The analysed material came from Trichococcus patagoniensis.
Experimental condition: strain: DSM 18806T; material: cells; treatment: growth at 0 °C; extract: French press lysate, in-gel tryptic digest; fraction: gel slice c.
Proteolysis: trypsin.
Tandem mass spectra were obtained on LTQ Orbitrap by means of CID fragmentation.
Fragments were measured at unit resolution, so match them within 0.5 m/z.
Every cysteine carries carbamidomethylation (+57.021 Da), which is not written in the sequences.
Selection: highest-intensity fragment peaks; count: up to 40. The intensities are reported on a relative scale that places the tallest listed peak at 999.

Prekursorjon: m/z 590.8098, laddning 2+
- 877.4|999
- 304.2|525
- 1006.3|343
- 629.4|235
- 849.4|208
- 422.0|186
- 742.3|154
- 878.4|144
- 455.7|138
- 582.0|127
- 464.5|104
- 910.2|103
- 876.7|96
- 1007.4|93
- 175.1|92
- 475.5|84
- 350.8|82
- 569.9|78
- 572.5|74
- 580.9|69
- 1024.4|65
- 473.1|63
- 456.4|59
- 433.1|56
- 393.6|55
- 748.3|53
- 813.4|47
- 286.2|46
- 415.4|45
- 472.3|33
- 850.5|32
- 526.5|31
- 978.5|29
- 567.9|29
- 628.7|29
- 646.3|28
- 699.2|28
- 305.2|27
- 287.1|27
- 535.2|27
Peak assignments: 175.1 = y1 +R; 304.2 = y2 +E; 433.1 = y3 +E; 646.3 = y5 +GR; 464.5 = y8^2 +PAL; 422.0 = b5; 535.2 = b6 +L; 748.3 = b8 +GR; 877.4 = b9 +E; 1006.3 = b10 +E; 286.2 = y2-H2O; 742.3 = y6-NH3; 813.4 = y7-NH3; 849.4 = a9; 978.5 = a10; 582.0 = parent-H2O^2; 878.4 = b9+i; 1007.4 = b10+i
Leading candidate: (pyro)-QAAPALGREER
Certainty: confident, 99%
Mass error: +4.6 ppm | Intensity explained: 69% | Bond coverage: 6 of 10 | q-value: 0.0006 | From protein: Cell division protein ZapA (C8U37_109130, A0A2T5IKL0) | Protein positions: 44-54 | Organism: Trichococcus patagoniensis | Order taken from the database: Q1-A3, P4-A5, G7-R8